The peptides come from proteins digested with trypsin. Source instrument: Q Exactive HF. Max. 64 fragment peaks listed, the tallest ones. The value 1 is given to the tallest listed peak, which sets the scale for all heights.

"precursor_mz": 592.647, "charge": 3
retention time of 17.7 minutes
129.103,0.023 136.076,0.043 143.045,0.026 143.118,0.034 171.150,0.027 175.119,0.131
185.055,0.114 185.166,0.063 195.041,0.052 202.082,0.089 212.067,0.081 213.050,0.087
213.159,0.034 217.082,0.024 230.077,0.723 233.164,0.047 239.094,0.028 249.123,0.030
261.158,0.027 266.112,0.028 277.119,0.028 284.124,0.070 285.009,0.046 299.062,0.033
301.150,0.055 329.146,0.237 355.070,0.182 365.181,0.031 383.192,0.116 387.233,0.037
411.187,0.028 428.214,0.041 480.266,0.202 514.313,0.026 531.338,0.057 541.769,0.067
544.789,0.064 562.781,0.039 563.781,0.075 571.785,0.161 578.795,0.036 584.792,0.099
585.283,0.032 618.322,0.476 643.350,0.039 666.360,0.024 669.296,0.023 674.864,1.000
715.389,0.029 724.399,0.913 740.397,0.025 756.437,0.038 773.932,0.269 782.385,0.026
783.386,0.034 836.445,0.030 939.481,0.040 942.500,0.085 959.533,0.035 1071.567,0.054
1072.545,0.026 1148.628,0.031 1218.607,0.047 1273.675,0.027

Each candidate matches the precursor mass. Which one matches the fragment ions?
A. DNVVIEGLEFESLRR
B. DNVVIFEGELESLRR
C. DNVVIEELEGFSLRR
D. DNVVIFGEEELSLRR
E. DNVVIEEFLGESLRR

Best fit: B
How many b and y ions does each candidate match? 9 for A, 13 for B, 9 for C, 11 for D and 9 for E.

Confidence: firm, 99%
Peak assignments:
- 175.12: y1
- 185.17: VI-CO internal
- 202.08: a2
- 212.07: b2-H2O
- 213.05: b2-NH3
- 213.16: VI internal
- 217.08: ES internal
- 230.08: b2
- 233.16: IF-CO internal
- 249.12: FE-CO internal
- 261.16: IF internal
- 277.12: FE internal
- 301.15: a3
- 329.15: b3
- 387.23: y6^2+
- 411.19: b4-NH3
- 428.21: b4
- 480.27: y8^2+
- 514.31: y4-NH3
- 531.34: y4
- 544.79: y9^2+
- 618.32: y10^2+
- 643.35: y5-NH3
- 674.86: y11^2+
- 715.39: y12-H2O^2+
- 724.40: y12^2+
- 756.44: y6-NH3
- 773.93: y13^2+
- 942.50: y8-NH3
- 959.53: y8
- 1218.61: y10-NH3